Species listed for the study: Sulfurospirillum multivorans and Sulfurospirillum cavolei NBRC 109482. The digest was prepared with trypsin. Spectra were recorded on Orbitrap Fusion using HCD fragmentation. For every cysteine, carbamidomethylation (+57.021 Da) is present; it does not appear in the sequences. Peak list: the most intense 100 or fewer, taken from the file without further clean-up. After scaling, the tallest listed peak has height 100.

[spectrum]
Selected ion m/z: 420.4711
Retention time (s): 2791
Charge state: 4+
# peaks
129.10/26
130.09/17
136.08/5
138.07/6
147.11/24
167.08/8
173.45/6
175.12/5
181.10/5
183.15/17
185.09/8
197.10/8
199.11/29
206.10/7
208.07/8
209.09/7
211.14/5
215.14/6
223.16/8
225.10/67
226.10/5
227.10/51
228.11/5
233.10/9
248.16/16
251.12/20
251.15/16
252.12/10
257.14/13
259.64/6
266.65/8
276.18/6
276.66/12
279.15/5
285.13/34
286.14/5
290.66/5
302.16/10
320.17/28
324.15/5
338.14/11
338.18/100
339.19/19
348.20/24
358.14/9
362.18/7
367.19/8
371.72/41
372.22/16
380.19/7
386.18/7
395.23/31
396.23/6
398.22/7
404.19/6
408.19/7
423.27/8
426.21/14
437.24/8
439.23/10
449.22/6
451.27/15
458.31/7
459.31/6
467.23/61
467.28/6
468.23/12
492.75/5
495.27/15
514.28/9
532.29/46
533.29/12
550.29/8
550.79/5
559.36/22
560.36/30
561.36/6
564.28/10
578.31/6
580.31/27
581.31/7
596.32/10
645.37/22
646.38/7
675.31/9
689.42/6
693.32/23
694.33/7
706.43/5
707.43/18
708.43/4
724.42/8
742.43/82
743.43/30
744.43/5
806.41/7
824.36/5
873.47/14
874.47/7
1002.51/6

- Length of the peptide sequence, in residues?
  14 amino acid residues.

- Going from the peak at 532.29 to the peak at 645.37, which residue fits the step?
  The difference is 113.08, which corresponds to leucine or isoleucine (L/I), residue mass 113.08.

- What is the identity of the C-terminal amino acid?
  It is lysine (K).

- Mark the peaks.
  147.11 is y1; 248.16 is y2; 395.23 is y3; 532.29 is y4; 266.65 is y4(2+); 645.37 is y5; 742.43 is y6; 371.72 is y6(2+); 873.47 is y7; 437.24 is y7(2+); 1002.51 is y8; 550.29 is y9(2+); 367.19 is y9(3+); 338.18 is b3; 451.27 is b4; 580.31 is b5; 290.66 is b5(2+); 806.41 is b7; 129.10 is y1-H2O; 130.09 is y1-NH3; 514.28 is y4-H2O; 724.42 is y6-H2O; 492.75 is y8-H2O(2+); 320.17 is b3-H2O; 423.27 is a4; 183.15 is int. PL-CO; 197.10 is int. SH-CO; 199.11 is int. EP-CO; 209.09 is int. EP-H2O; 211.14 is int. PL; 223.16 is int. HI-CO; 225.10 is int. SH; 227.10 is int. EP; 251.15 is int. HI; 257.14 is int. HF-CO; 285.13 is int. HF; 348.20 is int. PLH; 358.14 is int. PEM; 362.18 is int. HIE-H2O; 380.19 is int. HIE; 386.18 is int. HFT; 398.22 is int. LHF; 467.23 is int. SHIE; 495.27 is int. PLHF; 596.32 is int. PLHFT; 226.10 is int. SH 13C; 228.11 is int. EP 13C; 286.14 is int. HF 13C; 339.19 is b3 13C; 372.22 is y6(2+) 13C; 396.23 is y3 13C; 468.23 is int. SHIE 13C; 533.29 is y4 13C; 550.79 is y9(2+) 13C; 581.31 is b5 13C; 646.38 is y5 13C; 743.43 is y6 13C; 744.43 is y6 13C2; 874.47 is y7 13C

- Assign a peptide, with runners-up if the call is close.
  #1 LSHIEPEMPLHFTK (very strong)